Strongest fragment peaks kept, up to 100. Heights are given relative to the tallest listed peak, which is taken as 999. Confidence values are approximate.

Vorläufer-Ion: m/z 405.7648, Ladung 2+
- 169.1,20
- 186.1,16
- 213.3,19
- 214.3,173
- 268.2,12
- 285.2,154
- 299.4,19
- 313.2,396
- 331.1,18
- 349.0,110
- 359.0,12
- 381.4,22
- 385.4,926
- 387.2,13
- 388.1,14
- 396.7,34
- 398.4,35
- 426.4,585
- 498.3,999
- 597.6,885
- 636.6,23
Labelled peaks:
214.3  b3
285.2  a4
313.2  b4
349.0  y6(2+)
385.4  y3
396.7  precursor-18(2+)
398.4  a5
426.4  b5
498.3  y4
597.6  y5
636.6  b7
Call: GGVVLPLR
ID confidence: 99%
Lower-ranked matches: -
Modifications: none
Calculated monoisotopic mass: 809.5123 Da
Error: +3.4 ppm
Cleavages seen: 5 of 7
Organism: Serendipita vermifera
Measured neutral mass: 809.515 Da
Order not shown by the fragments: P6-L7

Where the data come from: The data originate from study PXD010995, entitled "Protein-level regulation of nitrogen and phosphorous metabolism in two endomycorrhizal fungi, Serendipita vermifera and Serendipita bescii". The sample under study is from Serendipita vermifera MAFF 305830. The sample: method: 2D LC-MS/MS, LTQ Orbitrap. Digestion was done with trypsin. Fragment m/z values are accurate only to about 0.5.